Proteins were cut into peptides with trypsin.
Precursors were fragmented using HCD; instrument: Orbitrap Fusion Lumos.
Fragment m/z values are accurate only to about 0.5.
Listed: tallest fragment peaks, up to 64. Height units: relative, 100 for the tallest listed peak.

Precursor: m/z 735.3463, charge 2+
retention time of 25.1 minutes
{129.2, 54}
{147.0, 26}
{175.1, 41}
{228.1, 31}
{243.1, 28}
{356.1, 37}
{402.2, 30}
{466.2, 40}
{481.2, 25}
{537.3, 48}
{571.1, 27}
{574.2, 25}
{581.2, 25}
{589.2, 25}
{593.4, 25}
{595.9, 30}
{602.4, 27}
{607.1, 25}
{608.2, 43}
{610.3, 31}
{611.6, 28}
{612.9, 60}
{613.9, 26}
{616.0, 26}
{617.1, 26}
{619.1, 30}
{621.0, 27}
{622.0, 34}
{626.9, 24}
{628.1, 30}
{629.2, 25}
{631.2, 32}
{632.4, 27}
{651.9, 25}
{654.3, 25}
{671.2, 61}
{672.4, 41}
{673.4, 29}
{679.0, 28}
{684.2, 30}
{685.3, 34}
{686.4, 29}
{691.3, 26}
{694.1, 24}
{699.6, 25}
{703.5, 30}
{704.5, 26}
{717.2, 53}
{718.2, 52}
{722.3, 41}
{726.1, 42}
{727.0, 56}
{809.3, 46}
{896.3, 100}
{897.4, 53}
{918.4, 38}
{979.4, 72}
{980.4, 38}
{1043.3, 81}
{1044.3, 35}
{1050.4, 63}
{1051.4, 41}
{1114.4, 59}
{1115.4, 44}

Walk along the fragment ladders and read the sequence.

Precursor at m/z 735.3463 and 2+, hence neutral mass 1468.678 Da.

y series, read from the C-terminus, beginning at water plus a proton (19.018):
y1 175.1: +156.1 = R
y(n) 466.2: +291.1 = a gap, perhaps C(+57.02) + M, or K/Q + Y
y(n) 537.3: +71.1 = A
y(n) 608.2: +70.9 = A
y(n) 722.3: +114.1 = N
y(n) 809.3: +87.0 = S
y(n) 896.3: +87.0 = S
y(n) 1043.3: +147.0 = a gap consistent with F, or M(+15.99)
y(n) 1114.4: +71.1 = A
From the final y ion to the whole peptide (MH+): 355.3 = a stretch of undetermined residues

b ions in order from the N-terminus, measured from a proton (1.007):
b2 228.1: +227.1 = a gap, perhaps A + R, or K/Q + V, or L/I + N
b3 356.1: +128.0 = K/Q
b5 574.2: +218.1 = a gap, perhaps A + F, or A + M(+15.99), or M + S

Partial sequence: {227.1}(K/Q)A{147.0}SSNAA{291.1}R.

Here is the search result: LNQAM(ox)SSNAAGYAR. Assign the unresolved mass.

227.1: LN, 227.127 by calculation
147.0: M(ox), 147.035 by calculation
291.1: GYA, 291.122 by calculation
The whole peptide comes to 1468.673 Da, against 1468.678 measured.

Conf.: almost certain, 99%
Annotated peaks: 175.1 y1, 228.1 b2, 356.1 b3, 466.2 y4, 537.3 y5, 574.2 b5, 608.2 y6, 622.0 y12²⁺, 679.0 y13²⁺, 722.3 y7, 726.1 p-H2O²⁺, 809.3 y8, 896.3 y9, 897.4 y9 iso1, 1043.3 y10, 1044.3 y10 iso1, 1114.4 y11, 1115.4 y11 iso1